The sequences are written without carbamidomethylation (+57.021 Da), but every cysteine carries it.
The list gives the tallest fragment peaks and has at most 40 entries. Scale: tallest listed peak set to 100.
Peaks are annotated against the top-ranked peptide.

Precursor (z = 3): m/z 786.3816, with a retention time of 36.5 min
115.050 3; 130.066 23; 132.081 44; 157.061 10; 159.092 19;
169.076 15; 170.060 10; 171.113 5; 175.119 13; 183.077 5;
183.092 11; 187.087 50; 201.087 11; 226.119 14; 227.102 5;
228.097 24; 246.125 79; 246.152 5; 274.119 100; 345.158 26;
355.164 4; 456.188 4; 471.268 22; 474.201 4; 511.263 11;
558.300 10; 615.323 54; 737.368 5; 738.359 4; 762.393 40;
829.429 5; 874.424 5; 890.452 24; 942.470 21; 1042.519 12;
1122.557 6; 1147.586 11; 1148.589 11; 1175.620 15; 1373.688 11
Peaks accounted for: y1 +R = 175.119 | y4 +PQA = 471.268 | y5 +S = 558.300 | y6 +G = 615.323 | y7 +F = 762.393 | y8 +Q = 890.452 | y11 +ASV = 1147.586 | y13 +PE = 1373.688 | y15^2+ +QR = 829.429 | y17^2+ +PE = 942.470 | y19^2+ +AE = 1042.519 | b2 +SW = 274.119 | b3 +A = 345.158 | b4 +E = 474.201 | b4-H2O = 456.188 | a2 = 246.125 | internal AE-H2O = 183.077 | internal AE = 201.087 | internal PQ = 226.119 | internal EP = 227.102 | internal PEQ = 355.164 | internal PEQR = 511.263 | imm(W) = 159.092 | y11 iso1 = 1148.589
Call: SWAEPEQRPEASVQFGSPQAR
Estimated probability: 0.99
Mass error: +1.4 ppm
Intensity explained: 69%
Backbone bonds with an ion: 12 of 20
Organism: Homo sapiens
Precursor neutral mass: 2356.123 Da
Order taken from the database: S1-W2, P5-E6, Q7-R8, P9-E10, A11-V13, P18-A20

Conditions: organism=Homo sapiens. The fragments were produced by HCD.